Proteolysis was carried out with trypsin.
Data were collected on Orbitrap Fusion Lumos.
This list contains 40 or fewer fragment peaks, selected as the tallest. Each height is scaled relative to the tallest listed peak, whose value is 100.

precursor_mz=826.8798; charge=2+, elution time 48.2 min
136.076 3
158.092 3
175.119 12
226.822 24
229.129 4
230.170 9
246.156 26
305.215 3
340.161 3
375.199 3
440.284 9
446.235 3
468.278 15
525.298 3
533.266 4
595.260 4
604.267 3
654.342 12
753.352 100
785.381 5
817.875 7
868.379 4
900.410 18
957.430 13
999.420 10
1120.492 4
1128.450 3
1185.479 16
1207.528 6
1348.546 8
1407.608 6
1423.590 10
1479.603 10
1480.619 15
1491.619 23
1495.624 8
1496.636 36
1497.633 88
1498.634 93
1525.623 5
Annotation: 753.35 = y(7), 246.16 = y(2), 900.41 = b(5), 1185.48 = y(11), 468.28 = b(1), 957.43 = b(6), 175.12 = y(1), 654.34 = b(3), 999.42 = y(9), 440.28 = a(1), 817.88 = prec-H2O++, 1407.61 = b(10), 1207.53 = b(8), 785.38 = b(4), 868.38 = y(8), 1120.49 = b(7), 533.27 = y(5), 229.13 = y(2)-NH3, 446.24 = y(4), 136.08 = imm Y, 305.22 = intact tag, 525.30 = b(2), 158.09 = y(1)-NH3, 375.20 = y(3)
Ranked matches:
#1 (tmtpro)-YGEMDGYSAEAR (0.99)
Calculated mass: 1651.7473 Da
Precursor error: -1.3 ppm
Explained intensity: 46%
Backbone bonds with an ion: 11 of 11
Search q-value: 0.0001
Observed mass: 1651.745 Da